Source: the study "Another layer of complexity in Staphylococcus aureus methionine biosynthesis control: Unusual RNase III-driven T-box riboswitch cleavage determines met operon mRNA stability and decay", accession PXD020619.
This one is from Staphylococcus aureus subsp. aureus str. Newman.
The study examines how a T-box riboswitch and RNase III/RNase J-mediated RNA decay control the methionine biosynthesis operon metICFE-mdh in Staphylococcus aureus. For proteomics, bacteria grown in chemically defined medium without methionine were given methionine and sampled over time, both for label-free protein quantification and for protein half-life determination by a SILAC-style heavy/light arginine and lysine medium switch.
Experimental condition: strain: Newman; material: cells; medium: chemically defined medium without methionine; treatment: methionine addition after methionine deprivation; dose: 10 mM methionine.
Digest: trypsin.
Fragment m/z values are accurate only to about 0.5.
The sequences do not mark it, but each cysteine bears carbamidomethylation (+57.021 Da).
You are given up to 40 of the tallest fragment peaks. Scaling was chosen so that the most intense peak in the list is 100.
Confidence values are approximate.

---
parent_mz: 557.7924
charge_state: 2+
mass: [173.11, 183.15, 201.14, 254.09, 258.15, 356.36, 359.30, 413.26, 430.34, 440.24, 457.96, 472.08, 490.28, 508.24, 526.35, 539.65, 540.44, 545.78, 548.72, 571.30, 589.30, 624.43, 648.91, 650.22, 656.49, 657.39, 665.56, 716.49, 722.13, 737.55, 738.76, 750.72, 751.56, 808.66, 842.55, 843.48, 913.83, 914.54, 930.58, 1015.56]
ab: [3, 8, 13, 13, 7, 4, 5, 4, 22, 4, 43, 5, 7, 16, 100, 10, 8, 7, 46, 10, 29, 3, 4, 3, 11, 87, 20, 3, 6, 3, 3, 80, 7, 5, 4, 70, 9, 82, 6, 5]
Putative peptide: VTAWMPLMR(+10)
Estimated probability: 0.99
Modifications: a heavy SILAC label on R9
Formula: C44[13C]6H81N9[15N]4O11S2
Theoretical neutral mass: 1113.5703 Da
Share of listed intensity explained: 72%
Bonds covered: 6 of 8
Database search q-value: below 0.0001
Protein's organism: Staphylococcus aureus
Measured neutral mass: 1113.570 Da
Order taken from the database: P6-M8
Assigned peaks: y(4) (526.35), y(5) (657.39), y(7) (914.54), y(6) (843.48), p-H2O^2+ (548.72), y(7)^2+ (457.96), b(5) (589.30), a(4) (430.34), y(8)^2+ or y(4)-H2O (508.24), b(2) (201.14), b(3)-H2O (254.09), b(5)-H2O (571.30), b(2)-H2O (183.15), b(8) (930.58), y(8) (1015.56), b(4)-H2O (440.24), a(2) (173.11)